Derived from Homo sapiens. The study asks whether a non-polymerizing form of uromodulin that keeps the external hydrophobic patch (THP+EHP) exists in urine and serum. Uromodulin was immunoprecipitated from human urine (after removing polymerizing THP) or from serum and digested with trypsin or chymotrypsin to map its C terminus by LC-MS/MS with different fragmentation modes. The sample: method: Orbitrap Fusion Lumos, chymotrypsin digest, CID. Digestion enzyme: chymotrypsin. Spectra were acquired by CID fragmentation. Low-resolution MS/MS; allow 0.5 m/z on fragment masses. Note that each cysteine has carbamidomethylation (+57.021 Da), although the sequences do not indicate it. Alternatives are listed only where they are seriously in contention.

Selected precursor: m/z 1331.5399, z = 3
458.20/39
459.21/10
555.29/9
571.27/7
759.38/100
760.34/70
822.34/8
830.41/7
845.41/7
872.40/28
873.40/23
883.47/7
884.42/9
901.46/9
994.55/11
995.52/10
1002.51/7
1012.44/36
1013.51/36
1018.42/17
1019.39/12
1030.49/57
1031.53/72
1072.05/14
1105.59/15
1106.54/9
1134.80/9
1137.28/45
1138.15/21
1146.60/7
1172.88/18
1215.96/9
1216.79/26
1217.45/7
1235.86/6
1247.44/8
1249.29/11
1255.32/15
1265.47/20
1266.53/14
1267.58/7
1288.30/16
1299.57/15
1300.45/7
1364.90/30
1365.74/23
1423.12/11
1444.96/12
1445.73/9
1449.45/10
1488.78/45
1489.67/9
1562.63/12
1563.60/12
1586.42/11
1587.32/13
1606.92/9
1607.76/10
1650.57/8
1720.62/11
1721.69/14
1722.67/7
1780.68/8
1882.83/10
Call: ELCGDSCPVSCPSLSAPEGCESACREGCVCDAGFVL (90%)
Modifications: only the fixed ones
Elemental formula: C158H250N46O61S7
Monoisotopic mass: 3991.5920 Da
Cleavages seen: 10 of 35
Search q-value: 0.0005
Protein: IgGFc-binding protein (FCGBP, Q9Y6R7)
Location: 4746-4781
Species: Homo sapiens
Observed mass: 3991.598 Da
Order not shown by the fragments: E1-C7, P8-V9, P12-S13, P17-G19, C20-V29, C30-L36
Annotation: 822.34 = b7, 901.46 = b8-H2O, 1002.51 = b19 2+, 1018.42 = b9, 1019.39 = b9 iso1, 1105.59 = b10, 1106.54 = b10 iso1, 1137.28 = y20 2+, 1172.88 = y21 2+, 1215.96 = y22 2+, 1247.44 = b11-H2O, 1265.47 = b11, 1266.53 = b11 iso1, 1364.90 = y25 2+, 1444.96 = y26 2+, 1449.45 = b13, 1562.63 = b14, 1563.60 = b14 iso1, 1586.42 = y29 2+, 1606.92 = b29 2+, 1720.62 = b16, 1721.69 = b16 iso1